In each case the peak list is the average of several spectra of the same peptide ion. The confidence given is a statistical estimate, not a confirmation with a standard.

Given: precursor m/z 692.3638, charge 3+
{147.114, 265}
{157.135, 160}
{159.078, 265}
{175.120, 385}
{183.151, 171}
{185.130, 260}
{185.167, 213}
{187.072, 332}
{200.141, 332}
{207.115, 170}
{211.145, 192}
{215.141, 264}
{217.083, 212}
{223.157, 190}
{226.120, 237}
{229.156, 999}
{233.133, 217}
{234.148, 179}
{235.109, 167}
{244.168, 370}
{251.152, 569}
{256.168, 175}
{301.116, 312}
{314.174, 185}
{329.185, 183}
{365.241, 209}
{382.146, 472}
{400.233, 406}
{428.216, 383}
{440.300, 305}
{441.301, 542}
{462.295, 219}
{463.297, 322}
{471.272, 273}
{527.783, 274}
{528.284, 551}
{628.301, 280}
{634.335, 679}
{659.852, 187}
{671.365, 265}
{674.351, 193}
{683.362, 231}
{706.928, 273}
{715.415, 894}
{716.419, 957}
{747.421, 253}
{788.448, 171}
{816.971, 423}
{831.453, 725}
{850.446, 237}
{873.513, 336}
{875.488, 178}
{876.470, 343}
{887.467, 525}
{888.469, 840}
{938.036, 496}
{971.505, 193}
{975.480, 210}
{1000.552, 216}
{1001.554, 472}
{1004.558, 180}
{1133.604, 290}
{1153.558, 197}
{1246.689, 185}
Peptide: GENLSNTLIEKEIYAPAGR
Confidence: almost certain, 99%
Could also be: -
Chemical formula: C90H147N25O31; Share of listed intensity explained: 24%; Protein match: Thiol:disulfide interchange protein DsbG (dsbG, P77202); Organism: Escherichia coli
Fragment ions: {"y15^2": 831.453, "y6": 634.335, "y4": 400.233, "y1": 175.120, "y8": 876.470, "b2": 187.072, "b3": 301.116, "y10": 1133.604, "y5": 471.272, "a2": 159.078, "y7": 747.421, "int(PAG)": 226.120, "y11": 1246.689, "int(NTL)": 329.185, "y9": 1004.558}

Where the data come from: The sample was prepared from Escherichia coli. Fragmentation: HCD.